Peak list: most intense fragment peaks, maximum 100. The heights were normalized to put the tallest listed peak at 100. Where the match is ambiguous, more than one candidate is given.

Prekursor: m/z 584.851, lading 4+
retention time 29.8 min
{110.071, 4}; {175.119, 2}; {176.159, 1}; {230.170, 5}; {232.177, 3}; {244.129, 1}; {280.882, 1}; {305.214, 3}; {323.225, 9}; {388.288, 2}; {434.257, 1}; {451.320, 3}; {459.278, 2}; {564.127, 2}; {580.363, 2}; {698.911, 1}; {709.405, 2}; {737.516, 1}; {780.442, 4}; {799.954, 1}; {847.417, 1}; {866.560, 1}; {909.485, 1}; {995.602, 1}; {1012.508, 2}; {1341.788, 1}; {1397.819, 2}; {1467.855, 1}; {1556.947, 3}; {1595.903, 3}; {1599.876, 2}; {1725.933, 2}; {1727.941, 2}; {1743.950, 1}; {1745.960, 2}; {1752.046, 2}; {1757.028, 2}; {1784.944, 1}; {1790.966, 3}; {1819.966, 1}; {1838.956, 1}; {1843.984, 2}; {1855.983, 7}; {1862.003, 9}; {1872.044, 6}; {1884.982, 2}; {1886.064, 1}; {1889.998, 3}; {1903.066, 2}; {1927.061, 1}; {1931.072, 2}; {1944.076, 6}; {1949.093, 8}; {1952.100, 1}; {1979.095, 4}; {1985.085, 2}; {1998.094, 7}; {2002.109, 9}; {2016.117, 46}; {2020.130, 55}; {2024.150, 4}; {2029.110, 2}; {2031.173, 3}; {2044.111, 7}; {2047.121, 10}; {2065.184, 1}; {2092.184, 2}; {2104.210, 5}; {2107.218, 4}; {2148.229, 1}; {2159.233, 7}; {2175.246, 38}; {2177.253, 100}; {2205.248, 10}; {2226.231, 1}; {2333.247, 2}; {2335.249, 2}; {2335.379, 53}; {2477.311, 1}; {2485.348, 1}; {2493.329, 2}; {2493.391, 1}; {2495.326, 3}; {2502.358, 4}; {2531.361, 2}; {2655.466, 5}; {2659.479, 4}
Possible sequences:
- (tmtpro)-K(tmtpro)EEK(tmtpro)EAEEK(tmtpro), 0.90
Chemical formula: C78[13C]28H178N16[15N]8O32
Theoretical neutral mass: 2335.3741 Da
Matched intensity: 5%
Bond coverage: 8 of 8
From protein: Complexin-2 (Cplx2, P84087)
Position in protein: 75-83
Residues whose order the peaks leave open: none
Assigned peaks:
305.214 → whole tag
451.320 → y1
580.363 → y2
709.405 → y3
737.516 → b1
780.442 → y4
866.560 → b2
909.485 → y5
995.602 → b3
1341.788 → y6
1556.947 → b5
1599.876 → y8
1757.028 → b7
1886.064 → b8

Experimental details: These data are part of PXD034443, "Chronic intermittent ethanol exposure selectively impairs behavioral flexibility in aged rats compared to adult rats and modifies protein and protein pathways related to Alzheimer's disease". The sample was prepared from Rattus norvegicus. Conditions of this sample: material: hippocampus; time: aged (70 weeks old at start); tmt mix: ethanol gavage and water gavage rats; fraction: 1. Digestion protease: trypsin. Analysis was carried out on Q Exactive HF.